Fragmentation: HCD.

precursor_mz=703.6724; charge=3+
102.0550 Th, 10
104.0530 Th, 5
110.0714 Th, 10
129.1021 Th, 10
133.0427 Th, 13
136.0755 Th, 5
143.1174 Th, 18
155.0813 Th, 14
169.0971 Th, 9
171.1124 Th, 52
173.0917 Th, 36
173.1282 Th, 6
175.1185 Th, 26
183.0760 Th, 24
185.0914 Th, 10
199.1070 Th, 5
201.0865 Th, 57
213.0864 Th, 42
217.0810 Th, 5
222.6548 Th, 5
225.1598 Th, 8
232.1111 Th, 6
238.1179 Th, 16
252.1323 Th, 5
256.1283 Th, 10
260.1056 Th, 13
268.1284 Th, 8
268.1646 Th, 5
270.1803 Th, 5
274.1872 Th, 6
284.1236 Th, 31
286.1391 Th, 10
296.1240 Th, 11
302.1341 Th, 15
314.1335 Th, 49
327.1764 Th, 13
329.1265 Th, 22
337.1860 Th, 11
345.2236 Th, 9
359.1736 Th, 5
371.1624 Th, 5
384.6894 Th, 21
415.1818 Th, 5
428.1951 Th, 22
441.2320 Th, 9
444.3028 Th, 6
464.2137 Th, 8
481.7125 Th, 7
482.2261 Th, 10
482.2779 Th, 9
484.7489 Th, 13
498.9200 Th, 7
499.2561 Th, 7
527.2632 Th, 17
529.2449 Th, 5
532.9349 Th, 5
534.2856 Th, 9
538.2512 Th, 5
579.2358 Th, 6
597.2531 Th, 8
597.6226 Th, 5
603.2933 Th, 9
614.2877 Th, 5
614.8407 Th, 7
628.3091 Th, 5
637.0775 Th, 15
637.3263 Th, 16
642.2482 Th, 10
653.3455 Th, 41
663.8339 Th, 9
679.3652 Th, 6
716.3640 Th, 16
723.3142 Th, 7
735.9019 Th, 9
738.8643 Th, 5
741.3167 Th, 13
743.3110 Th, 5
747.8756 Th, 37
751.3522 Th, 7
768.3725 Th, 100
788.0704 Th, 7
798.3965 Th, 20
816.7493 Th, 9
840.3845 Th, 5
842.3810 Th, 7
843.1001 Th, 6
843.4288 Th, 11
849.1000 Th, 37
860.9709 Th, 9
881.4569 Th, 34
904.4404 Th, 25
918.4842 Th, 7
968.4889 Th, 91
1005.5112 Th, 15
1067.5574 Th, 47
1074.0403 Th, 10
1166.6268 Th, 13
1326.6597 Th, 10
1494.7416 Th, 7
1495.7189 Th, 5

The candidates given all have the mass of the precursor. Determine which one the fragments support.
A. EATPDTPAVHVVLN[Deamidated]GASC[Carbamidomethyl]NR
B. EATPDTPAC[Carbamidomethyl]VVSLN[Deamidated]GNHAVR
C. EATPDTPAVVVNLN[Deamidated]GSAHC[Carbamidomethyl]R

Selected: B, EATPDTPAC[Carbamidomethyl]VVSLN[Deamidated]GNHAVR. b and y ions matched to peaks: 10 for A, 23 for B and 10 for C.

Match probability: 0.99
Fragment annotation: {"102.06": "a1", "110.07": "imm H", "133.04": "imm C(cam)", "143.12": "internal AV-CO", "169.10": "internal PA", "171.11": "internal AV", "173.09": "a2", "175.12": "y1", "183.08": "b2-H2O", "185.09": "internal PD-CO", "199.11": "internal TP", "201.09": "b2", "213.09": "internal PD", "217.08": "internal DT", "232.11": "internal C[Carbamidomethyl]V-CO", "260.11": "internal C[Carbamidomethyl]V", "274.19": "y2", "284.12": "b3-H2O", "286.14": "internal LN[Deamidated]G", "296.12": "internal TPD-H2O", "302.13": "b3", "314.13": "internal TPD", "327.18": "y6 2+", "329.13": "internal PAC[Carbamidomethyl]", "345.22": "y3", "359.17": "internal C[Carbamidomethyl]VV", "384.69": "y7 2+", "415.18": "internal TPDT", "428.20": "internal PAC[Carbamidomethyl]V", "441.23": "y8 2+", "482.23": "internal PDTPA", "482.28": "y4", "484.75": "y9 2+", "527.26": "internal PAC[Carbamidomethyl]VV", "534.29": "y10 2+", "597.25": "b6-H2O", "603.29": "y17 3+", "653.35": "y6", "663.83": "y12 2+", "738.86": "y14-H2O 2+", "747.88": "y14 2+", "751.35": "y7-NH3", "768.37": "y7", "798.40": "y15 2+", "881.46": "y8", "904.44": "y17 2+", "968.49": "y9", "1067.56": "y10", "1166.63": "y11", "1326.66": "y12", "1494.74": "y14"}